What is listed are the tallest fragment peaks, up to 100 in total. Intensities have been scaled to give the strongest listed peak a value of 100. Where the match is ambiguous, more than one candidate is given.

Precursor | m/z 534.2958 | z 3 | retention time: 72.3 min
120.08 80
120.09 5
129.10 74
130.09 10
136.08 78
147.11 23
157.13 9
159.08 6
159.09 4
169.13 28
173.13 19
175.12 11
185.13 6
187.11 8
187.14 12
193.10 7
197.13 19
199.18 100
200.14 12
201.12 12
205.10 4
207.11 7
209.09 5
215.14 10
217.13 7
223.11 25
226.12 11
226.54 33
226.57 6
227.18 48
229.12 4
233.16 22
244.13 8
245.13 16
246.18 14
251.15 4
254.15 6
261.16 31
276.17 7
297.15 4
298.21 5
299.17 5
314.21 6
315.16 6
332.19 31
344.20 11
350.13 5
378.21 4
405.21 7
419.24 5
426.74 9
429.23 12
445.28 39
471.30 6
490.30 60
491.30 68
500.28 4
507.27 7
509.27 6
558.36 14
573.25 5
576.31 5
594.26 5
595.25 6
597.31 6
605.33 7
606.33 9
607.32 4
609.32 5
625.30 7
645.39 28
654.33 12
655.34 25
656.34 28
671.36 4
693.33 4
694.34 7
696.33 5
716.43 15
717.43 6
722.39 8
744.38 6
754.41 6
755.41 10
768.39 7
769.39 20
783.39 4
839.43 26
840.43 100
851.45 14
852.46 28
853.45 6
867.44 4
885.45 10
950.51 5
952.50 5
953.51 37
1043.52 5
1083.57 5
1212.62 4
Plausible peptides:
1. LFKEFGYASILANK - very high, 99%
Mods: none
Precursor error: -0.3 ppm
Matched intensity: 32%
Bonds covered: 10 of 13
Protein match: CRISPR-associated protein, Csx2 family (Ferpe_1541, H9UDL5)
Position in protein: 168-181
Organism: Fervidobacterium pennivorans
Order not fixed by the main ion series: L1-F2, F5-G6, A12-N13
Fragment assignments:
120.08  imm(F)
129.10  y1-H2O
130.09  y1-NH3
136.08  imm(Y)
147.11  y1
233.16  a2
244.13  y2-NH3
261.16  b2
299.17  internal LAN
314.21  internal SIL
315.16  y3-NH3
332.19  y3
405.21  internal FKE
445.28  y4
500.28  b4-H2O
558.36  y5
645.39  y6
716.43  y7
722.39  b6
867.44  b7-H2O
885.45  b7
1043.52  b9
1083.57  y10
1212.62  y11
Likely also present: ILAYDPFVK, charge 2, m/z 533.30; its peaks: b2 227.18, y2 246.18, b3 298.21, y4 490.30, y5 605.33, y6 768.39, y7 839.43

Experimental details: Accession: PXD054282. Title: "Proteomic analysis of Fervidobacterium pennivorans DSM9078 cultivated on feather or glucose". The sample material stems from Fervidobacterium pennivorans DSM 9078. Peptides were produced with trypsin as the protease. Acquisition was done on Orbitrap Exploris 480.